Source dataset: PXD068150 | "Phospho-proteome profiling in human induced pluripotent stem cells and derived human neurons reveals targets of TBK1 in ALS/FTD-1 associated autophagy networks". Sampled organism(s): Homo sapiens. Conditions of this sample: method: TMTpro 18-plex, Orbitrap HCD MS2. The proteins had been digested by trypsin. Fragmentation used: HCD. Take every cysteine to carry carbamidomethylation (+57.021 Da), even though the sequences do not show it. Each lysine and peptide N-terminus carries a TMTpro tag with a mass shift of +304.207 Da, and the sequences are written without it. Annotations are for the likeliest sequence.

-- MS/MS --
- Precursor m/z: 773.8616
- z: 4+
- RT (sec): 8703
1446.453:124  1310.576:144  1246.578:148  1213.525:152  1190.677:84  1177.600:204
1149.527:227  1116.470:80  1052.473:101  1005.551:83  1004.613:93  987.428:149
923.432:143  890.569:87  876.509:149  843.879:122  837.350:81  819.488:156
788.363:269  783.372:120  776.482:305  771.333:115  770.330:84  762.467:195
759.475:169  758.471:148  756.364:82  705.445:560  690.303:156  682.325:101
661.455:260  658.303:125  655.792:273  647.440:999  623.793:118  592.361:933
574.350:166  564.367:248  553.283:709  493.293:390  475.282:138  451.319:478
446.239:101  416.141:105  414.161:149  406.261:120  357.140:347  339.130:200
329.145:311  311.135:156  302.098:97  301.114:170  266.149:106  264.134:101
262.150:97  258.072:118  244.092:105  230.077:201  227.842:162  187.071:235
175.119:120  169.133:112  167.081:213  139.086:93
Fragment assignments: 175.119 -> y1; 262.150 -> y2; 553.283 -> y5; 682.325 -> y6; 783.372 -> y7; 987.428 -> y9; 1116.470 -> y10; 1213.525 -> y11; 1310.576 -> y12; 655.792 -> y12²⁺; 837.350 -> y15²⁺; 406.261 -> b1; 493.293 -> b2; 592.361 -> b3; 705.445 -> b4; 762.467 -> b5; 819.488 -> b6; 876.509 -> b7; 1005.551 -> b8; 1177.600 -> b10; 923.432 -> y9-CH4SO; 1052.473 -> y10-CH4SO; 1149.527 -> y11-CH4SO; 1246.578 -> y12-CH4SO; 623.793 -> y12-CH4SO²⁺; 690.303 -> y13-H3PO4²⁺; 788.363 -> y15-H3PO4²⁺; 475.282 -> b2-H2O; 574.350 -> b3-H2O; 564.367 -> a3; 187.071 -> int. GE; 244.092 -> int. GGE; 301.114 -> int. GGGE; 302.098 -> int. GED
Peptide: TSVLGGGEDGIEPVS[+79.9663]PPEGM[+15.9949]TEPGHSR - very strong, 99%
Modifications: phosphorylation on S15 and oxidation on M20
Elemental formula: C120[13C]7H204N33[15N]2O50PS
Theoretical neutral mass: 3091.4130 Da
Error: +1.4 ppm
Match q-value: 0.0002
Protein's organism: Homo sapiens
Residues the ladder does not order: D9-G10, I11-E12, P13-S15, G19-M20, P23-H25